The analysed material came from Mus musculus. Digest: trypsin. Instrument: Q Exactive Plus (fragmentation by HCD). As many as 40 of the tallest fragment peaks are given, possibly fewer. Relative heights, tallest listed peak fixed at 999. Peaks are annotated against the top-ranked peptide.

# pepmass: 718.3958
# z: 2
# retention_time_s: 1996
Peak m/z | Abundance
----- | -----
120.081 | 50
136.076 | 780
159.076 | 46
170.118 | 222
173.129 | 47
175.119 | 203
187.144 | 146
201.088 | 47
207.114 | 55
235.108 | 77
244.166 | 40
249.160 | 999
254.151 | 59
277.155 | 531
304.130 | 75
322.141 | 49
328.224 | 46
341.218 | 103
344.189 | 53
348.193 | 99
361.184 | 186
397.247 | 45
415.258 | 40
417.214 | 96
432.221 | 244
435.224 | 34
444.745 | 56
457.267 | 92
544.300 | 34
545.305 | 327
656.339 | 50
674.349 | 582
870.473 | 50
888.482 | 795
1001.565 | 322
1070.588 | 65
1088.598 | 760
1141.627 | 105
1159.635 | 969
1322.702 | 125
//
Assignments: y1 +R (175.119); y3 +GE (361.184); y4 +A (432.221); y5 +L (545.305); y6 +E (674.349); y7 +K[hydroxyisobutyryl] (888.482); y7²⁺ (444.745); y8 +L (1001.565); y9 +S (1088.598); y10 +A (1159.635); y11 +Y (1322.702); b2 +LY (277.155); b3 +A (348.193); b4 +S (435.224); y6-H2O (656.339); y7-H2O (870.473); y9-H2O (1070.588); y10-H2O (1141.627); b4-H2O (417.214); a2 (249.160); internal AS (159.076); internal YA-CO (207.114); internal YA (235.108); internal YAS-H2O (304.130); internal YAS (322.141); internal LK[hydroxyisobutyryl] (328.224); internal SLK[hydroxyisobutyryl]-H2O (397.247); internal SLK[hydroxyisobutyryl] (415.258); internal LK[hydroxyisobutyryl]E (457.267); internal SLK[hydroxyisobutyryl]E (544.300); imm Y (136.076)
Suggested sequence: LYASLK[hydroxyisobutyryl]ELAGER, probability 0.90
Calculated mass: 1434.7718 Da; Matched intensity: 91%; Organism: Mus musculus; Observed mass: 1434.777 Da